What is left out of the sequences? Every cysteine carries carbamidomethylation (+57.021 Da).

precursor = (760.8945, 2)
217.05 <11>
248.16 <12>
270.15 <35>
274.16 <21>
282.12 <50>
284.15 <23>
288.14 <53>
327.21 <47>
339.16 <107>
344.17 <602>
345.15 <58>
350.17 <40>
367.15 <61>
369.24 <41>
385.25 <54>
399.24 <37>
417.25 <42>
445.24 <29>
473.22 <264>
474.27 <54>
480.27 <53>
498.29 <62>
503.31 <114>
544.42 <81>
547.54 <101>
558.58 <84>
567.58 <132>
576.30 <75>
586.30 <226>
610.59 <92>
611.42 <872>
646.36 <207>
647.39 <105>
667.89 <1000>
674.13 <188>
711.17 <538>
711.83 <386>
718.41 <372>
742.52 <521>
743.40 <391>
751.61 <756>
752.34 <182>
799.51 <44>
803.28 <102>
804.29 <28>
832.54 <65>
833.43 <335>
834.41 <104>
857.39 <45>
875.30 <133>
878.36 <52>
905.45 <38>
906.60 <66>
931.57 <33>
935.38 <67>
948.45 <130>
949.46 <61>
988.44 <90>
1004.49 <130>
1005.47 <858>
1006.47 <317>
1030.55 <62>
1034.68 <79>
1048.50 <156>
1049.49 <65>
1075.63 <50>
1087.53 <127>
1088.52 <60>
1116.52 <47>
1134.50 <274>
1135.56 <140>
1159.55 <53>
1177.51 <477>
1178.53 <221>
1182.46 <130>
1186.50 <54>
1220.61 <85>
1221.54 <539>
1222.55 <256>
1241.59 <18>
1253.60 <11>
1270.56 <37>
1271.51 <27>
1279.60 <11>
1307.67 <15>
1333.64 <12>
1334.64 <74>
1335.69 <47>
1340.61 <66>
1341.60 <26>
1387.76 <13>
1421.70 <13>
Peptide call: VSISEGDDK(+4.03)IEYR(+6.02)
P(correct): 99%
Not ruled out: n/a
Modified residues: a SILAC label on K9 and a heavy SILAC label on R13; Explained intensity: 68%; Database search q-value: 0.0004; Protein: rRNA 2'-O-methyltransferase fibrillarin (FBL, P22087); Stretches of unproven order: none
Identified fragments: 344.17 is y2 | 473.22 is y3 | 586.30 is y4 | 718.41 is y5 | 833.43 is y6 | 417.25 is y6++ | 948.45 is y7 | 1005.47 is y8 | 503.31 is y8++ | 1134.50 is y9 | 1221.54 is y10 | 611.42 is y10++ | 1334.64 is y11 | 667.89 is y11++ | 1421.70 is y12 | 711.17 is y12++ | 803.28 is b8 | 935.38 is b9 | 1048.50 is b10 | 1177.51 is b11 | 1340.61 is b12 | 327.21 is y2-NH3 | 988.44 is y8-NH3 | 1116.52 is y9-H2O | 282.12 is b3-H2O | 369.24 is b4-H2O | 498.29 is b5-H2O | 1030.55 is b10-H2O | 1159.55 is b11-H2O | 751.61 is p-H2O++ | 474.27 is y3 M+1 | 804.29 is b8 M+1 | 834.41 is y6 M+1 | 949.46 is y7 M+1 | 1006.47 is y8 M+1 | 1049.49 is b10 M+1 | 1135.56 is y9 M+1 | 1178.53 is b11 M+1 | 1222.55 is y10 M+1 | 1335.69 is y11 M+1 | 1341.60 is b12 M+1

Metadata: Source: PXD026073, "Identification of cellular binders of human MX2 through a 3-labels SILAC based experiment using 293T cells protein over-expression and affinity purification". The biological material was derived from Homo sapiens. The study searches for cellular proteins that bind the interferon-induced antiviral protein MX2 in human 293T cells. Tagged MX2, MX1, the MX2 R11-13A mutant, GFP or GFP fused to the MX2 amino-terminal domain, or empty vector were over-expressed in cells labelled by 3-plex SILAC, affinity purified, pooled and compared by binding protein ratios. SILAC-labelled 293T cells transfected with tagged constructs; streptavidin affinity purification; pooled samples on SDS-PAGE, in-gel trypsin digestion; nanoLC C18 reversed phase, Orbitrap Velos Pro, data-dependent Top20 CID. The sample: strain: 293T; material: cell lysate; extract: streptavidin affinity purification. Protease: trypsin. MS instrument: LTQ Orbitrap Velos. Fragment masses are of low resolution, good to about 0.5 m/z.